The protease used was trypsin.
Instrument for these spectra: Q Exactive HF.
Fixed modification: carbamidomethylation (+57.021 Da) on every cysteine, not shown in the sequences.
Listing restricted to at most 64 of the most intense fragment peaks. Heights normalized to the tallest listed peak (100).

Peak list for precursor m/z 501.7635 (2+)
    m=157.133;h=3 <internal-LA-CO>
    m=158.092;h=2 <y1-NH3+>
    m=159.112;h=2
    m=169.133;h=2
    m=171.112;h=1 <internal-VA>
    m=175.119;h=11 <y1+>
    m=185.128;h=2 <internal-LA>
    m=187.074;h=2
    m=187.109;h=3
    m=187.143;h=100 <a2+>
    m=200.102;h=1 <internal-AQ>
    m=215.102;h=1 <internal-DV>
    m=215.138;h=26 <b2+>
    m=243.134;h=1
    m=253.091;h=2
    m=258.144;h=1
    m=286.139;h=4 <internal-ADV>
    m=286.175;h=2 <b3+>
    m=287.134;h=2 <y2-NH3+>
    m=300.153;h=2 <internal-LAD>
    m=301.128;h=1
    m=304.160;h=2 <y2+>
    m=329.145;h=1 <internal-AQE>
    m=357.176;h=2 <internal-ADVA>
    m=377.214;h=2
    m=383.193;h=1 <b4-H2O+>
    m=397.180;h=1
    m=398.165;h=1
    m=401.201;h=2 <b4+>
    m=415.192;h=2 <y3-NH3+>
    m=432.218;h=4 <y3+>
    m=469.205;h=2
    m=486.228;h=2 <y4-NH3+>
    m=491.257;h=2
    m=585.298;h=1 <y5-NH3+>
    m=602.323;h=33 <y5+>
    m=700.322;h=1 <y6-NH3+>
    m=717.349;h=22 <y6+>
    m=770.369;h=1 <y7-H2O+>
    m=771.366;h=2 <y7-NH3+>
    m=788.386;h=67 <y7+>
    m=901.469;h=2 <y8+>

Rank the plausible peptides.
1) TLADVAQER [secure]